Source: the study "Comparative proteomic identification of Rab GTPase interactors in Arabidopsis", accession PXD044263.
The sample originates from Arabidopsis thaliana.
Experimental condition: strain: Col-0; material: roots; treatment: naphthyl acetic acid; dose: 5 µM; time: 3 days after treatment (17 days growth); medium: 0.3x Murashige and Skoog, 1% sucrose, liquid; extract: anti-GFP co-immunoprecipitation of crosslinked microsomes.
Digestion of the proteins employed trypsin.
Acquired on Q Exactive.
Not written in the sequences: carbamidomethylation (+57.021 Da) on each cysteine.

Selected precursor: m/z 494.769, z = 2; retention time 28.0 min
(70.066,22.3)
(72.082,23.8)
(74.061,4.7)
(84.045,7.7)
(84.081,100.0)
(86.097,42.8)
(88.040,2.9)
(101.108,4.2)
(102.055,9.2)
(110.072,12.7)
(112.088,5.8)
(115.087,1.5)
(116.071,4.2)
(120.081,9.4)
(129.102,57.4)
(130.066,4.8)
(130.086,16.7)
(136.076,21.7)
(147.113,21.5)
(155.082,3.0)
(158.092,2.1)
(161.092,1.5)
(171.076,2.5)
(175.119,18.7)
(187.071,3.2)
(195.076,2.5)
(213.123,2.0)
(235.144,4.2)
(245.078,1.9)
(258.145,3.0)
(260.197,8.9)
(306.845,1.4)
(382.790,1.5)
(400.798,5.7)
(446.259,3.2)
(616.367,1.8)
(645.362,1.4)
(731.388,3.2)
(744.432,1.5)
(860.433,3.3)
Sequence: KEDGIGELK [firm, 99%]
Chemical formula: C42H73N11O16
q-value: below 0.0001
Measured neutral mass: 987.523 Da
Fragment matches: 84.08 = immonium K-NH3; 129.10 = y_1-H2O; 86.10 = immonium L/I; 147.11 = y_1; 130.09 = y_1-NH3; 102.06 = immonium E; 260.20 = y_2; 84.05 = immonium E-H2O; 101.11 = a_1; 860.43 = y_8; 731.39 = y_7; 446.26 = y_4; 258.15 = b_2; 88.04 = immonium D; 616.37 = y_6